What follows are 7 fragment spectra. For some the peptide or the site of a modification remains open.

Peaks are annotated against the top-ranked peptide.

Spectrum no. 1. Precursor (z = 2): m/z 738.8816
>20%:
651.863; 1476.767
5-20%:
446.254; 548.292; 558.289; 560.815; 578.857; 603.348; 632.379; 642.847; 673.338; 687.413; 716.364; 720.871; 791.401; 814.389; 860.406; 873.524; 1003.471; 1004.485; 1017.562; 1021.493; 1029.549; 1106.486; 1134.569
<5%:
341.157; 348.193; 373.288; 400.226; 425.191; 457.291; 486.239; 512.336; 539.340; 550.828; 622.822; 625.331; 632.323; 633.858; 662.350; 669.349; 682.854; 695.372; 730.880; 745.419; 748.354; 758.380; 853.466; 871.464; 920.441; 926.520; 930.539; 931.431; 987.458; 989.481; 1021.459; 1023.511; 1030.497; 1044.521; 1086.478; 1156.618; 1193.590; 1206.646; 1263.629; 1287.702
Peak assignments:
348.193,y3
662.350,y6
791.401,y7
920.441,y8
1021.493,y9
1134.569,y10
1003.471,y9-H2O
622.822,y12-H2O++
673.338,y13-H2O++
1476.767,prec
Interpretation: LTAGLTEEDAKNSK (confidence 90%); or SSPSTSGKQEDILK (confidence 5%)
More than one sequence is compatible with the scan.
PTMs: none; Elemental formula: C61H105N17O25; Precursor error: +1.3 ppm; Explained intensity: 36%; Order not shown by the fragments: L1-G4, D9-K11, N12-K14

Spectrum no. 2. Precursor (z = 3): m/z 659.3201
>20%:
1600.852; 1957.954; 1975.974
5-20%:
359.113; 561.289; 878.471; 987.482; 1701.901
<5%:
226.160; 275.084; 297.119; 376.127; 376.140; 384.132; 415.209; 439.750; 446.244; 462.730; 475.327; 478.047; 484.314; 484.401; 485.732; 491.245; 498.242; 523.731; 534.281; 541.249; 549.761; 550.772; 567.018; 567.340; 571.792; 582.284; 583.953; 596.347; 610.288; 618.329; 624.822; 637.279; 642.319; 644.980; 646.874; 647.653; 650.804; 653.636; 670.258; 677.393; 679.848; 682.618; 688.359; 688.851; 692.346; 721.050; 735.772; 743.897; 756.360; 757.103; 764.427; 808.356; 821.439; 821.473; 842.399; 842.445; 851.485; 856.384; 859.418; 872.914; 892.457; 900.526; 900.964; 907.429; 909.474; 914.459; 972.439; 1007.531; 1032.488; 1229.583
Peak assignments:
475.327,y4
677.393,y6
764.427,y7
821.439,y8
878.471,y9
688.359,y14++
1600.852,y16
1701.901,y17
275.084,b2
376.140,b3
842.399,b8
485.732,b9++
549.761,b10++
679.848,y14-NH3++
743.897,y15-NH3++
842.445,y17-H2O++
359.113,b3-NH3
541.249,b10-NH3++
1975.974,prec
Interpretation: C(+57.02)NTPKPGSQQGGSSDKISK (confidence 99%)
PTMs: carbamidomethylation on C1; Elemental formula: C79H134N26O31S; Precursor error: -2.2 ppm; Explained intensity: 55%; Order not shown by the fragments: C1-N2, P4-K5, P6-S8, S14-D15, K16-K19

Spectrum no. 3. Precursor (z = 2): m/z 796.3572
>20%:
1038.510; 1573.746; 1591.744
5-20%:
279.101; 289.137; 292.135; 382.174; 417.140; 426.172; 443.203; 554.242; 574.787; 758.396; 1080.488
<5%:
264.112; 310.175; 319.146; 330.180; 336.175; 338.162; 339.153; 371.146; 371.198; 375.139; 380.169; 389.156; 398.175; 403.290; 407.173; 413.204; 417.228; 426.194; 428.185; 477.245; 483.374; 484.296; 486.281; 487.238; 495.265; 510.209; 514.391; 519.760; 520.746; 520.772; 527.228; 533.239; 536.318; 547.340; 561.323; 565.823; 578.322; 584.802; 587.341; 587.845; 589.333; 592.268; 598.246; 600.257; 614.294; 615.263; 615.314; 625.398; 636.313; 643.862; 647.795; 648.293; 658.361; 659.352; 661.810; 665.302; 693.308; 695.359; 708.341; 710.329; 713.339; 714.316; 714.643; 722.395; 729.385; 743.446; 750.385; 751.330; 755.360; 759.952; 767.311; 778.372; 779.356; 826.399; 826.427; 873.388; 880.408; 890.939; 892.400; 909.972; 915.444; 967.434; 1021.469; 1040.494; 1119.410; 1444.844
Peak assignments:
310.175,y2
713.339,y5
826.399,y6
1038.510,y8
519.760,y8++
665.302,y10++
426.172,b3
1021.469,y8-NH3
574.787,y9-H2O++
714.316,y11-NH3++
398.175,a3
Interpretation: FDYQPDIC(+57.02)KDYK (confidence 90%)
PTMs: carbamidomethylation on C8; Elemental formula: C72H102N16O23S; Precursor error: -1.6 ppm; Explained intensity: 16%; Order not shown by the fragments: F1-D2, P5-D6, C8-D10, Y11-K12

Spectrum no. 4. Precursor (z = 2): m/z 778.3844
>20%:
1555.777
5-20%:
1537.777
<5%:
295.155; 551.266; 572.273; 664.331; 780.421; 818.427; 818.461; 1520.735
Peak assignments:
572.273,y11++
664.331,b7
Interpretation: VELAHGGRGQSSSDR (confidence 60%); or anything else (confidence 40%)

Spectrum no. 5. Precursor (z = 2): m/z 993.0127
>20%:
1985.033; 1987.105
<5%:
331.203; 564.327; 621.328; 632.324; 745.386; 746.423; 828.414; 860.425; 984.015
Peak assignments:
331.203,y3
745.386,y6
860.425,y7
984.015,prec-H2O++
Interpretation: IRNDTNNAILDLWDSPK (confidence 60%); or anything else (confidence 40%)

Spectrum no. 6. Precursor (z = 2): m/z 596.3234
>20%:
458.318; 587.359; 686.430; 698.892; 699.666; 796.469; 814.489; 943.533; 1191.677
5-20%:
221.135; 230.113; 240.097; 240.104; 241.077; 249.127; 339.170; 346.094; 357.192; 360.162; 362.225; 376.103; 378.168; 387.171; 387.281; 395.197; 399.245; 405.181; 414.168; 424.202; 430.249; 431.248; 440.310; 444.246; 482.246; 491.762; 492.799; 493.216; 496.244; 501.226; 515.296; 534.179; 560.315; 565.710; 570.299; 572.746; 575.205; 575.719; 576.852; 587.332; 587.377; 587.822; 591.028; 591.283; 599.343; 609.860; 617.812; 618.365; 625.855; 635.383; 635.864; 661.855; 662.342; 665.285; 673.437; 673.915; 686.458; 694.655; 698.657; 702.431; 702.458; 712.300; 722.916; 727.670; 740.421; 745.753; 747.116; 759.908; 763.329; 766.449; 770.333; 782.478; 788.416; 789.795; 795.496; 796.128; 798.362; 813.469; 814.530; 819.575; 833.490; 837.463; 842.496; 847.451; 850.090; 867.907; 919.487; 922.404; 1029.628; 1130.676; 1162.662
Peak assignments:
458.318,y4
587.359,y5
686.430,y6
814.489,y7
943.533,y8
249.127,b2
378.168,b3
360.162,b3-H2O
587.822,prec-NH3++
387.171,int. FEQ-H2O
405.181,int. FEQ
Interpretation: TFEQVEAIVR (confidence 90%)
PTMs: none; Elemental formula: C53H86N14O17; Precursor error: +2.3 ppm; Explained intensity: 33%; Order not shown by the fragments: T1-F2, A7-R10

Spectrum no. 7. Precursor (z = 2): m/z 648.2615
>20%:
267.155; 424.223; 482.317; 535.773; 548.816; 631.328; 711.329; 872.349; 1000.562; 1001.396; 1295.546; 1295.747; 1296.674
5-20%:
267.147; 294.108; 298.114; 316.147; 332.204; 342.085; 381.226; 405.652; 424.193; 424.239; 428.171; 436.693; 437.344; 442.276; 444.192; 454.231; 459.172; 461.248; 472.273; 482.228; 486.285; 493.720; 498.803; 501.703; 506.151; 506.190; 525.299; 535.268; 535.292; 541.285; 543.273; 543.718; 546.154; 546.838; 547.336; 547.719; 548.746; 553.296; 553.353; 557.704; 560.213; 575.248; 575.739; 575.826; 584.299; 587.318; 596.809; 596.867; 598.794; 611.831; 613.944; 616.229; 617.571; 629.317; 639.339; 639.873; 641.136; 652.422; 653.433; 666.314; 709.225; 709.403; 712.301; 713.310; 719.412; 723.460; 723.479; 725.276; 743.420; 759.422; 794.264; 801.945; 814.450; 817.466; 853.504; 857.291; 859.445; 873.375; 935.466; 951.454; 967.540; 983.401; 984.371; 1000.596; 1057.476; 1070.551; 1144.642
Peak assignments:
424.223,y3
872.349,y6
1001.396,y7
424.193,b3
428.171,y6-NH3++
983.401,y7-H2O
984.371,y7-NH3
267.147,a2
Interpretation: FFEC(+57.02)C(+57.02)QNYK (confidence 99%)
PTMs: carbamidomethylation on C4 and carbamidomethylation on C5; Elemental formula: C57H78N14O17S2; Precursor error: -2.0 ppm; Explained intensity: 18%; Order not shown by the fragments: C4-Q6, N7-K9

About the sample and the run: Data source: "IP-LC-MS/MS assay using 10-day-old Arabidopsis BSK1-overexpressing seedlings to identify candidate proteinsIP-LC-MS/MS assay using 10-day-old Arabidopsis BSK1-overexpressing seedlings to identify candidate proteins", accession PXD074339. Sample origin: Arabidopsis thaliana. Sample conditions: material: seedlings; time: 10 days; extract: anti-GFP immunoprecipitation. Enzymatic digestion was performed using trypsin. Fragmentation was carried out by CID, with timsTOF Pro as the instrument.